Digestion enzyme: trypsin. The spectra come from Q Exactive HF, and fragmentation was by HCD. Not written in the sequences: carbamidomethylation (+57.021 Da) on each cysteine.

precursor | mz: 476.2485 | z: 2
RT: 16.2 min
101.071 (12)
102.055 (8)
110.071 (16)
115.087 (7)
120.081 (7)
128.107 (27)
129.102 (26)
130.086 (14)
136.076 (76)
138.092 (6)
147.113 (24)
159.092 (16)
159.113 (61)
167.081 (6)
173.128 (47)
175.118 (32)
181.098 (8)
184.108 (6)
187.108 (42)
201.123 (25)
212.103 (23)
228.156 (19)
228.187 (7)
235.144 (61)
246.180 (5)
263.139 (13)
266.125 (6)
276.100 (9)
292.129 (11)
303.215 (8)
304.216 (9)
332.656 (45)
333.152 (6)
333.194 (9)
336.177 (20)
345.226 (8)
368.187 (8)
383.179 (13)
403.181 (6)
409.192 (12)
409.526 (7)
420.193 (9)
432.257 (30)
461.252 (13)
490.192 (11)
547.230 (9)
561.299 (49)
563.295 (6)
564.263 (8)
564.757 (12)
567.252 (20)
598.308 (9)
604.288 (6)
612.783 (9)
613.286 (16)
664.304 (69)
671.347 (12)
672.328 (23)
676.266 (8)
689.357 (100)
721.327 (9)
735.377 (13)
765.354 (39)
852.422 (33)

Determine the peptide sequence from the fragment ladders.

Charge 2+ and m/z 476.2485 put the neutral mass of the precursor at 950.482 Da.

Take water plus a proton (19.018) as the start and read the y series from the C-terminus:
y1 175.118: +156.100 = R
y3 345.226: +170.108 = perhaps A + V, or G + L/I (order unknown)
y4 432.257: +87.031 = S
y5 561.299: +129.042 = E
y6 689.357: +128.058 = Q
y7 852.422: +163.065 = Y
Mass difference, last y ion to MH+: 99.07 = V

These steps get as far as VYQES<170.108>R, leaving the gaps open.

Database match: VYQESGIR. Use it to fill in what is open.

GI weighs 170.106, for the gap of 170.108.
The whole peptide comes to 950.482 Da, against 950.482 measured.

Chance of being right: 99%
Fragment annotation: y6 (689.357); immonium Y (136.076); a2 (235.144); y5 (561.299); y7 (852.422); y1 (175.118); y4 (432.257); y6-NH3 (672.328); y6-H2O++ (336.177); b2 (263.139); y6-H2O (671.347); immonium Q (101.071); internal YQ (292.129); y3 (345.226); immonium E (102.055)